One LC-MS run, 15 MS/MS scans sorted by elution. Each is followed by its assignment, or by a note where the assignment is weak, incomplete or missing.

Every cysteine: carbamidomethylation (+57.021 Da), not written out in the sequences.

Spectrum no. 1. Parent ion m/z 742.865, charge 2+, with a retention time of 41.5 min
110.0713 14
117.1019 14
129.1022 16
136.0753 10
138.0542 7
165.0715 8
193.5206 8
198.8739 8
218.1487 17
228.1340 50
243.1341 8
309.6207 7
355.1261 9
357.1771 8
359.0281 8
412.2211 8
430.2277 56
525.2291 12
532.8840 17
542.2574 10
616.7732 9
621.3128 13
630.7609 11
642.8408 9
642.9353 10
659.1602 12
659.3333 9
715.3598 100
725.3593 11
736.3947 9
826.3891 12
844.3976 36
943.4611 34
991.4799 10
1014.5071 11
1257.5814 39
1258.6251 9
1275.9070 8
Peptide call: VQENAVEPSTPDAK
Reliability: 99%
From protein: DNA replication factor Cdt1 (Cdt1, Q8R4E9); Neutral mass: 1483.715 Da
Assigned peaks: 715.3598 is y7, 430.2277 is y4, 228.1340 is b2, 1257.5814 is y12, 844.3976 is y8, 943.4611 is y9, 218.1487 is y2, 129.1022 is y1-H2O, 525.2291 is b5-NH3, 826.3891 is y8-H2O, 1014.5071 is y10, 542.2574 is b5, 357.1771 is b3, 412.2211 is y4-H2O

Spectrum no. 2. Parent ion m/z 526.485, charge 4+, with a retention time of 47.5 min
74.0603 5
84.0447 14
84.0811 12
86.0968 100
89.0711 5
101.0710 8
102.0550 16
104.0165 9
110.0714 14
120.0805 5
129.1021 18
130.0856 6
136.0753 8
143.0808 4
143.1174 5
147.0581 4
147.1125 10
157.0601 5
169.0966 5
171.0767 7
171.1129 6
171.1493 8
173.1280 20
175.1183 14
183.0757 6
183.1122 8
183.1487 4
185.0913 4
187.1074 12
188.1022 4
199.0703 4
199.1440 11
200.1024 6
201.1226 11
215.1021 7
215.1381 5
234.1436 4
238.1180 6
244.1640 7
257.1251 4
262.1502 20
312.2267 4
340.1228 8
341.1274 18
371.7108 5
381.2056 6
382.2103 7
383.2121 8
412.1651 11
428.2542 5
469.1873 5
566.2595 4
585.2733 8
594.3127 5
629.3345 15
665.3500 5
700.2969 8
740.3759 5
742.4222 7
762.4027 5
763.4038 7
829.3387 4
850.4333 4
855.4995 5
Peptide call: AQGLSSEASIESNEDSDHAR
Reliability: 90%
From protein: Ankyrin repeat and SAM domain-containing protein 3 (Anks3, Q9CZK6); Neutral mass: 2101.911 Da
Assigned peaks: 86.0968 is Imm-L/I, 102.0550 is Imm-E, 175.1183 is y1, 84.0447 is Imm-E-H2O, 110.0714 is Imm-H, 340.1228 is int(SDH), 101.0710 is Imm-Q, 383.2121 is y3, 700.2969 is y6, 585.2733 is y5, 200.1024 is b2, 183.0757 is b2-NH3, 257.1251 is b3, 829.3387 is y7
Likely also present: VVLIGGKPDR (2+, m/z 527.32): 199.1440 is b2, 312.2267 is b3, 629.3345 is y6, 742.4222 is y7, 855.4995 is y8

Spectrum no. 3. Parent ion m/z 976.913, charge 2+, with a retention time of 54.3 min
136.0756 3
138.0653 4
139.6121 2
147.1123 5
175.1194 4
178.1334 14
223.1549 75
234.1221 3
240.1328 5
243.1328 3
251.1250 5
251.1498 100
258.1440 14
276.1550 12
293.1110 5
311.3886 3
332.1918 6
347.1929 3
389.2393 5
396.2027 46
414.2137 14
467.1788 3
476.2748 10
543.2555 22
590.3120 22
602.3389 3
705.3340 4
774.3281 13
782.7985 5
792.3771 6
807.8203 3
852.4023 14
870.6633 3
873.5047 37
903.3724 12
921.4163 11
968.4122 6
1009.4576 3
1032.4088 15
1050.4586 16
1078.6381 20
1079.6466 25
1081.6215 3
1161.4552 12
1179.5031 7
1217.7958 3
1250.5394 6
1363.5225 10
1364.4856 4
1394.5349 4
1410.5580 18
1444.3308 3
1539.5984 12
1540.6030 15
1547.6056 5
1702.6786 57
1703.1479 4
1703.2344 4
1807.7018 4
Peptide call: HLYECAEEESDNSLEK
Reliability: 99%
From protein: GATOR2 complex protein MIOS (Mios, Q8VE19); Neutral mass: 1951.811 Da
Assigned peaks: 251.1498 is b2, 223.1549 is a2, 1702.6786 is y14, 396.2027 is b3-H2O, 590.3120 is y5, 543.2555 is b4, 1410.5580 is y12, 1050.4586 is y9, 1540.6030 is y13 M+1, 1032.4088 is b8, 258.1440 is y2-H2O, 414.2137 is b3, 774.3281 is b6, 903.3724 is b7, 276.1550 is y2, 1161.4552 is b9, 1539.5984 is y13, 921.4163 is y8, 1363.5225 is b11, 476.2748 is y4, 1179.5031 is y10, 792.3771 is y7, 1250.5394 is y11, 968.4122 is prec-NH3 2+, 389.2393 is y3, 147.1123 is y1, 782.7985 is b13 2+, 293.1110 is int(YE), 705.3340 is y6, 136.0756 is Imm-Y, 243.1328 is int(LE)

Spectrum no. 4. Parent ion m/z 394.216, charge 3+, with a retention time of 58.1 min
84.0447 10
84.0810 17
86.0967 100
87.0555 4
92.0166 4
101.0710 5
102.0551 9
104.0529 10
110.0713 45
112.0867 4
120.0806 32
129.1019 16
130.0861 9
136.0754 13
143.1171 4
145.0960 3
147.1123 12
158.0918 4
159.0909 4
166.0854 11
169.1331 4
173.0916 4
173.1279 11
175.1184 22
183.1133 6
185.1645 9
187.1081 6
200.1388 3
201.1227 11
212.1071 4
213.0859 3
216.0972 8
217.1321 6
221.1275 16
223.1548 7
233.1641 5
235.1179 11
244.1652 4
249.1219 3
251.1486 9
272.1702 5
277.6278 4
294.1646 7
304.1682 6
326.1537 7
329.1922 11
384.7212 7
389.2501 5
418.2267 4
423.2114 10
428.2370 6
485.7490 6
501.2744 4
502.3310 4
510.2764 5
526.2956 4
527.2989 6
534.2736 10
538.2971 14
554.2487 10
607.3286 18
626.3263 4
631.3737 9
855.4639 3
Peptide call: IPDSHEITLR
Reliability: 99%
From protein: WD repeat-containing protein 70 (Wdr70, Q3TWF6); Neutral mass: 1179.626 Da
Assigned peaks: 86.0967 is Imm-L/I, 110.0713 is Imm-H, 175.1184 is y1, 534.2736 is y9 2+, 84.0447 is Imm-E-H2O, 102.0551 is Imm-E, 631.3737 is y5, 384.7212 is y6 2+, 485.7490 is y8 2+, 428.2370 is y7 2+, 389.2501 is y3, 158.0918 is y1-NH3, 112.0867 is Imm-R-NH3, 502.3310 is y4, 855.4639 is y7

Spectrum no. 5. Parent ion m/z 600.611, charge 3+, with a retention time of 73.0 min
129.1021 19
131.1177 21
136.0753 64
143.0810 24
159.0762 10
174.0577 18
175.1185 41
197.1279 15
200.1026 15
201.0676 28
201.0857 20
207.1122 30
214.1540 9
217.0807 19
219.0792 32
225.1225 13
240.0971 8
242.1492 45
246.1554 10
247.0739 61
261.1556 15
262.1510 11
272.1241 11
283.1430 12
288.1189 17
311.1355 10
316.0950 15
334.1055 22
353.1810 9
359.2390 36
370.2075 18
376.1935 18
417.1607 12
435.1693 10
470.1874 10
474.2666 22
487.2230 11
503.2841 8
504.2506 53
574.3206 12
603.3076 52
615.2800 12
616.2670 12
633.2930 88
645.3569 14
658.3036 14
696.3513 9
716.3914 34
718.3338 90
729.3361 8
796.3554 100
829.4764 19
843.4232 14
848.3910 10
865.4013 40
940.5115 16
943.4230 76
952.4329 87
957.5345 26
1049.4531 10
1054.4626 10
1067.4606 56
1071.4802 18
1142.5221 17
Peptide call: AAVSEAEAQFYEQNSR
Reliability: 99%
From protein: Alpha-N-acetylglucosaminidase (Naglu, O88325); Neutral mass: 1798.811 Da
Assigned peaks: 796.3554 is y6, 633.2930 is y5, 943.4230 is y7, 136.0753 is Imm-Y, 504.2506 is y4, 242.1492 is b3, 175.1185 is y1, 143.0810 is b2, 1071.4802 is y8, 376.1935 is y3, 288.1189 is int(SEA), 1142.5221 is y9, 658.3036 is b7, 616.2670 is y5-NH3, 615.2800 is y5-H2O, 417.1607 is int(SEAE), 487.2230 is y4-NH3, 272.1241 is int(AEA), 262.1510 is y2, 1054.4626 is y8-NH3, 214.1540 is a3, 729.3361 is b8
Likely also present: LQQIAAALENK (2+, m/z 599.84): 261.1556 is y2, 370.2075 is b3, 503.2841 is y4, 574.3206 is y5, 645.3569 is y6, 716.3914 is y7, 829.4764 is y8, 957.5345 is y9

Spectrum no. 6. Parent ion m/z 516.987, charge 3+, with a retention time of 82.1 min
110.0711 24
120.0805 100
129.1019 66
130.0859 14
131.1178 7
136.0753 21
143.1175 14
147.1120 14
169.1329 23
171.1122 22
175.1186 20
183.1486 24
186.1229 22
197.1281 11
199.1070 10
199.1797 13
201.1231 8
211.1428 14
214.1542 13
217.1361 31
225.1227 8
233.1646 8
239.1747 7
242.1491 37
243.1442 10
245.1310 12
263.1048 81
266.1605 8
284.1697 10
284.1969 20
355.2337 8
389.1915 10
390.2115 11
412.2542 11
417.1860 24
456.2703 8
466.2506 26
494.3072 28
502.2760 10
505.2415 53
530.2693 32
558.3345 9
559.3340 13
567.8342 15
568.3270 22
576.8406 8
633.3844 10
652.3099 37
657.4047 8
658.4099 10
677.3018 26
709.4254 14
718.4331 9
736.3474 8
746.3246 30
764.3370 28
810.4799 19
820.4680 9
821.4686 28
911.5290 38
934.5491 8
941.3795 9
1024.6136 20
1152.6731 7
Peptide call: LGLIQITTSKPIHK
Reliability: 99%
From protein: BBSome complex member BBS7 (Bbs7, Q8K2G4); Neutral mass: 1547.939 Da
Assigned peaks: 129.1019 is y1-H2O, 911.5290 is y8, 494.3072 is y4, 110.0711 is Imm-H, 171.1122 is b2, 568.3270 is y10-NH3 2+, 1024.6136 is y9, 284.1969 is b3, 810.4799 is y7, 567.8342 is y10-H2O 2+, 143.1175 is a2, 709.4254 is y6, 130.0859 is y1-NH3, 147.1120 is y1, 412.2542 is int(GLIQ), 284.1697 is y2, 633.3844 is b12 2+, 718.4331 is y13 2+, 576.8406 is y10 2+, 355.2337 is int(LIQ), 456.2703 is y8 2+, 266.1605 is y2-H2O, 1152.6731 is y10

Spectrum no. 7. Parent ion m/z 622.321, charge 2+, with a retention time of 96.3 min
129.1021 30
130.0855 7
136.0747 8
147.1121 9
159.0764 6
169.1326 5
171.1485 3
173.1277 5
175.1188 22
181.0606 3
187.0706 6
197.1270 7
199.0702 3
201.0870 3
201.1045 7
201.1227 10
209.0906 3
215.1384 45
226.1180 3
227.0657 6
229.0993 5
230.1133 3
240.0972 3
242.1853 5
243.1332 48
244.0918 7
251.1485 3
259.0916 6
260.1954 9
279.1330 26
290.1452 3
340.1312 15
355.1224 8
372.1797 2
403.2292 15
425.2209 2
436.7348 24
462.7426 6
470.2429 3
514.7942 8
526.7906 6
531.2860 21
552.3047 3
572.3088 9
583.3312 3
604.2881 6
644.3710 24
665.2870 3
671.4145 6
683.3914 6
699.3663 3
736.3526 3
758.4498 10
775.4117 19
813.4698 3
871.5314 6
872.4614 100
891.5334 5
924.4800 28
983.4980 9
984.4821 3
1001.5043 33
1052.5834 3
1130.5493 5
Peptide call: LEEPMLQLDR
Reliability: 99%
From protein: Semaphorin-3B (Sema3b, M9MMK0); Neutral mass: 1242.627 Da
Assigned peaks: 872.4614 is y7, 243.1332 is b2, 215.1384 is a2, 1001.5043 is y8, 644.3710 is y5, 436.7348 is y7 2+, 175.1188 is y1, 531.2860 is y4, 775.4117 is y6, 403.2292 is y3, 983.4980 is y8-H2O, 201.1045 is int(PM-CO), 259.0916 is int(EE), 229.0993 is int(PM), 1130.5493 is y9, 470.2429 is int(PMLQ), 290.1452 is y2, 984.4821 is y8-NH3, 372.1797 is b3

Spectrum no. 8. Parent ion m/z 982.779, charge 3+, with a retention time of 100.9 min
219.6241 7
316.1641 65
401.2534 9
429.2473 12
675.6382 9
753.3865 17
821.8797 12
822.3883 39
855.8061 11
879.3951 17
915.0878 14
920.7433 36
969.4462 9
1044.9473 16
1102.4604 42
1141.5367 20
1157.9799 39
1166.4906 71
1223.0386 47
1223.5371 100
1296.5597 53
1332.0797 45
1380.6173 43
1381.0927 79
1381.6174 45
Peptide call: SVPAFLQDESDDRETDTASESSYQLR
Reliability: 90%
From protein: Synaptotagmin-like protein 2 (Sytl2, Q99N50); Neutral mass: 2945.315 Da
Assigned peaks: 1223.5371 is y21 2+ M+1, 1166.4906 is y20 2+, 316.1641 is int(PAF), 1296.5597 is y22 2+, 1223.0386 is y21 2+, 1332.0797 is y23 2+, 1380.6173 is y24 2+, 1102.4604 is y19 2+, 1157.9799 is y20-NH3 2+, 920.7433 is y24 3+, 1141.5367 is y10, 879.3951 is y15 2+, 753.3865 is y6, 1044.9473 is y18 2+, 821.8797 is y14 2+, 429.2473 is int(PAFL), 969.4462 is y8

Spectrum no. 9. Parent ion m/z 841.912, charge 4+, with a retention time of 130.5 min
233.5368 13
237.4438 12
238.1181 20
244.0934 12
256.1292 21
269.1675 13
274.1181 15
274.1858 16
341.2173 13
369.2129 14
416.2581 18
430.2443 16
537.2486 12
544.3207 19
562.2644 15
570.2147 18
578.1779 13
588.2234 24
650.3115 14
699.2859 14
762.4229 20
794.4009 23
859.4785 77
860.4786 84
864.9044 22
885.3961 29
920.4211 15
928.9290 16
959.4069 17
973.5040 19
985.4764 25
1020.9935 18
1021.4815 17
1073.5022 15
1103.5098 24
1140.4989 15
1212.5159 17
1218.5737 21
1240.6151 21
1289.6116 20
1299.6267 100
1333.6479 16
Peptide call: QDAGSEPVTPASLAALQSDVQPVGHDYVEEVR
Reliability: 90%
From protein: Zinc finger RNA-binding protein (Zfr, O88532); Neutral mass: 3363.619 Da
Assigned peaks: 1299.6267 is y11, 885.3961 is b9, 985.4764 is y17 2+, 588.2234 is b6, 1103.5098 is y9, 794.4009 is y6, 864.9044 is y15 2+, 1240.6151 is y23 2+, 256.1292 is int(PAS), 238.1181 is int(PAS-H2O), 570.2147 is b6-H2O, 1020.9935 is y18 2+, 928.9290 is y16 2+, 274.1858 is y2, 1140.4989 is b12, 920.4211 is y16-NH3 2+, 369.2129 is int(VTPA), 650.3115 is y11 2+, 244.0934 is b2

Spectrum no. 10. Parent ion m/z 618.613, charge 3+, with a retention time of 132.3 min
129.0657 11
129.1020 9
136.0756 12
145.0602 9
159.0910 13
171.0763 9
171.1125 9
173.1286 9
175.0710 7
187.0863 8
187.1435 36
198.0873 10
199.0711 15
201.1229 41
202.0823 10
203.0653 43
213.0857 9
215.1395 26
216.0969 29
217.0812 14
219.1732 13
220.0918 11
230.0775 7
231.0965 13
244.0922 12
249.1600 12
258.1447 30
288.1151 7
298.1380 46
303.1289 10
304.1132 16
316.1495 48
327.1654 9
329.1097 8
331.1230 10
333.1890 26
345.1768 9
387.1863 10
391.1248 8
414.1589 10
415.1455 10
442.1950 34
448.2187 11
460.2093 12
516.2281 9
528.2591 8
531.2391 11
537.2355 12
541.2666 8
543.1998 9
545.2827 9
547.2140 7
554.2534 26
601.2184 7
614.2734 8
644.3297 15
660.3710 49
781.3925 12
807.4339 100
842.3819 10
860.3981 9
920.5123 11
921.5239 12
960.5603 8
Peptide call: SGLSDLAESLTNDTETNS
Reliability: 90%
From protein: THO complex subunit 1 (Thoc1, Q8R3N6); Neutral mass: 1852.817 Da
Assigned peaks: 203.0653 is y2-NH3, 442.1950 is b5-H2O, 258.1447 is b3, 304.1132 is y3-NH3, 644.3297 is b7, 460.2093 is b5, 220.0918 is y2, 842.3819 is b9-H2O, 202.0823 is y2-H2O, 387.1863 is int(SDLA), 303.1289 is y3-H2O, 331.1230 is int(TND), 327.1654 is b4-H2O, 860.3981 is b9, 145.0602 is b2, 345.1768 is b4
Likely also present: DSLIFLVDASR (2+, m/z 618.34): 316.1495 is b3, 333.1890 is y3, 660.3710 is y6, 807.4339 is y7

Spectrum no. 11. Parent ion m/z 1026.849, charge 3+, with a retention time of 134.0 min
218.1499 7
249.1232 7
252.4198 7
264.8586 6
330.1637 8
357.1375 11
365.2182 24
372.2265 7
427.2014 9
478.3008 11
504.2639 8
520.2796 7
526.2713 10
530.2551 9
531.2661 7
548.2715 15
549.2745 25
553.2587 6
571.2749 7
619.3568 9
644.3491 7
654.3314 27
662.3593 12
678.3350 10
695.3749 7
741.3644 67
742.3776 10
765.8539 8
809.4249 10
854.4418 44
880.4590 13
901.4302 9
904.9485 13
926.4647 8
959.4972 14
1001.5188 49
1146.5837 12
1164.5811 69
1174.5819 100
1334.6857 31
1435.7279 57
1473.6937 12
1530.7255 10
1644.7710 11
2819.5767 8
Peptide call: FTTIRPNESQPSDGITGLYFLSGAVHDR
Reliability: 99%
From protein: WD repeat-containing protein 43 (Wdr43, Q6ZQL4); Neutral mass: 3077.525 Da
Assigned peaks: 1174.5819 is b10, 1164.5811 is y10, 741.3644 is y7, 1435.7279 is y13, 1001.5188 is y9, 854.4418 is y8, 1334.6857 is y12, 654.3314 is y6, 959.4972 is b8, 1146.5837 is y10-H2O, 1473.6937 is b13, 357.1375 is int(PSDG), 1530.7255 is b14, 526.2713 is y4, 427.2014 is y3, 619.3568 is b5, 901.4302 is b17 2+, 765.8539 is b14 2+, 571.2749 is int(PSDGIT), 249.1232 is b2

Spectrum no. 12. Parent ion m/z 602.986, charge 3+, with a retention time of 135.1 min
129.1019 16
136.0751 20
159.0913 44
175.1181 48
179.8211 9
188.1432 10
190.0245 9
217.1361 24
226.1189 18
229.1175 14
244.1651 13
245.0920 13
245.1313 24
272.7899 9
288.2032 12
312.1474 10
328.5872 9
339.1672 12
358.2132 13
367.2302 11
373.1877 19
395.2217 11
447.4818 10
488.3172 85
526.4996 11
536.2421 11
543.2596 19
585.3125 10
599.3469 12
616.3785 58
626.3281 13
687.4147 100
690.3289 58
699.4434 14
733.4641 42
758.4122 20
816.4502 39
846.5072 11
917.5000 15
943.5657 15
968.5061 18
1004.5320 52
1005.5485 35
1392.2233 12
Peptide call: LGM(+15.99)PQFLSTEAQSLLR
Reliability: 99%
From protein: Ribosomal protein S6 kinase alpha-1 (Rps6ka1, P18653); Neutral mass: 1805.936 Da
Assigned peaks: 687.4147 is y6, 488.3172 is y4, 616.3785 is y5, 690.3289 is b6, 1004.5320 is y9, 175.1181 is y1, 816.4502 is y7, 543.2596 is b5, 373.1877 is int(PQF), 226.1189 is int(PQ), 917.5000 is y8, 626.3281 is b6-CH4SO, 599.3469 is y5-NH3, 288.2032 is y2

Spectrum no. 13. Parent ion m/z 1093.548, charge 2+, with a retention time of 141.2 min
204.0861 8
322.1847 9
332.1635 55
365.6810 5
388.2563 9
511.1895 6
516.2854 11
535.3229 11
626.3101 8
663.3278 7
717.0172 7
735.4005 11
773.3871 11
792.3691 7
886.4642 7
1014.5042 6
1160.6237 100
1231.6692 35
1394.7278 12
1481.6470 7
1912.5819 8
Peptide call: ALM(+15.99)IAM(+15.99)EYAPGGTLAEFIQK
Reliability: 90%
From protein: Serine/threonine-protein kinase Nek8 (Nek8, Q91ZR4); Neutral mass: 2185.081 Da
Assigned peaks: 1160.6237 is y11, 332.1635 is b3, 1231.6692 is y12, 1394.7278 is y13, 535.3229 is y4, 735.4005 is y6, 516.2854 is b5, 388.2563 is y3, 792.3691 is b7, 663.3278 is b6, 511.1895 is int(AM(+15.99)EY)

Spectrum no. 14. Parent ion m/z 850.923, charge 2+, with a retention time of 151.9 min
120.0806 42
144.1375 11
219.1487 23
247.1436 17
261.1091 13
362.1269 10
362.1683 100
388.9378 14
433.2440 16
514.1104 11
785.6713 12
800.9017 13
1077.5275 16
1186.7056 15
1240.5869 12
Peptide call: VFDVVNFDMINM(+15.99)LK
Reliability: 30%
Other candidates: VFDVVNFDM(+15.99)INMLK, probability 30%
Neutral mass: 1699.831 Da
Assigned peaks (best match): 362.1683 is b3, 120.0806 is Imm-F, 219.1487 is a2, 247.1436 is b2, 1240.5869 is y10

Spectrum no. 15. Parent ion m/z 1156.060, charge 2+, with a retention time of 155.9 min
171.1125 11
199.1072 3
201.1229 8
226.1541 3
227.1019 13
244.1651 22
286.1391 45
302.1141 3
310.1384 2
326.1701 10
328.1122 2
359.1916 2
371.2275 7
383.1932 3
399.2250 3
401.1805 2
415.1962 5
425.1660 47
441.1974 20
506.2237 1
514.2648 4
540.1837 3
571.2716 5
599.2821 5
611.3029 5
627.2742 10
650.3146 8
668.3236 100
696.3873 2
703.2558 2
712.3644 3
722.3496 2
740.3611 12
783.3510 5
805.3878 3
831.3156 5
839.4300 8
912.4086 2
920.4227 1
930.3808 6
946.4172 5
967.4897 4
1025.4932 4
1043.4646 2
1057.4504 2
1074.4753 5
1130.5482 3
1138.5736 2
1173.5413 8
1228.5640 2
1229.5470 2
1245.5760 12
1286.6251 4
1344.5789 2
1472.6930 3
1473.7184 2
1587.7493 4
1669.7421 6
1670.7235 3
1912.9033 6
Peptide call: GLDIPEVDWIVQYDPPDDPK
Reliability: 99%
From protein: ATP-dependent RNA helicase DDX18 (Ddx18, Q8K363); Neutral mass: 2310.105 Da
Assigned peaks: 668.3236 is y6, 425.1660 is int(DPPD), 286.1391 is b3, 244.1651 is y2, 441.1974 is int(PEVD), 227.1019 is int(PE), 740.3611 is int(PEVDWI), 171.1125 is b2, 326.1701 is int(DIP), 627.2742 is int(PEVDW), 1173.5413 is y10, 650.3146 is y6-H2O, 371.2275 is a4, 1912.9033 is y16, 783.3510 is y7, 571.2716 is y5, 415.1962 is int(DWI), 1074.4753 is y9, 946.4172 is y8, 514.2648 is int(VDWI), 1025.4932 is b9, 1286.6251 is y11, 302.1141 is int(DW), 226.1541 is y2-H2O, 399.2250 is b4, 1472.6930 is y12, 199.1072 is int(PE-CO), 1138.5736 is b10, 310.1384 is int(DPP), 1057.4504 is y9-NH3, 328.1122 is int(PDD), 359.1916 is y3, 401.1805 is int(VDW), 506.2237 is int(VQYD)

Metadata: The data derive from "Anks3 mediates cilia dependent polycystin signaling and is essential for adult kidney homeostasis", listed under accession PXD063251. This one is from Mus musculus. The study asks how Anks3 mediates cilia-dependent polycystin signaling in the kidney. Anks3 was immunoprecipitated from primary kidney cell cultures of an inducible Pkd1 conditional mouse line, with (Pkd1 knockout) or without (wild type) in vitro doxycycline induction, three mice each. The Anks3 interactors and phosphorylation changes were compared by label-free proteomics. Anti-Anks3 immunoprecipitation with Protein G magnetic beads; SDS-PAGE, 75 kDa band excised, in-gel reduction, alkylation and trypsin digestion; nanoACQUITY C18 nanoLC, Orbitrap HCD MS/MS, label-free quantitation, triplicate injections. Digested with trypsin. Mass spectrometer used: Q Exactive Plus.